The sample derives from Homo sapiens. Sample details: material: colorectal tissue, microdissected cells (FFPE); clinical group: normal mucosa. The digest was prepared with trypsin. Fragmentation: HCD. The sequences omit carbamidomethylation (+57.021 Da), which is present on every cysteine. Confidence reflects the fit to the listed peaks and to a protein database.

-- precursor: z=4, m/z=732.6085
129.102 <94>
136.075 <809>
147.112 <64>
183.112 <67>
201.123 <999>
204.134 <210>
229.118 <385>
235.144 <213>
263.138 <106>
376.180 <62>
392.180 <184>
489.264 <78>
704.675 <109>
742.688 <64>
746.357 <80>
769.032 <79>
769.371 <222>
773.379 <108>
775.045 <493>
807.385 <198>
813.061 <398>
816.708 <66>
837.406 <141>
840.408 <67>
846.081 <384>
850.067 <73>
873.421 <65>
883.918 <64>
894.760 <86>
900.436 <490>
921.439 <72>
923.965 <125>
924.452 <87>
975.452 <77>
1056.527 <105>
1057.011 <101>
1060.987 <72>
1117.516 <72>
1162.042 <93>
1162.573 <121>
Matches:
1. DLYVNPNHQTSLGQERLTDQEIGDGK	99%
PTMs: none; Formula: C123H195N37O46; Monoisotopic mass: 2926.4057 Da; Bond coverage: 14 of 25
Marked peaks: 129.102 -> y1-H2O, 136.075 -> Y immonium, 147.112 -> y1, 201.123 -> a2, 204.134 -> y2, 229.118 -> b2, 235.144 -> internal-YV-CO, 263.138 -> internal-YV, 376.180 -> y4, 392.180 -> b3, 489.264 -> y5, 704.675 -> y19+++, 742.688 -> y20+++, 746.357 -> y7, 773.379 -> y14++, 775.045 -> y21+++, 813.061 -> y22+++, 846.081 -> y23+++, 873.421 -> y16++, 900.436 -> y24+++, 923.965 -> y17++, 1056.527 -> y19++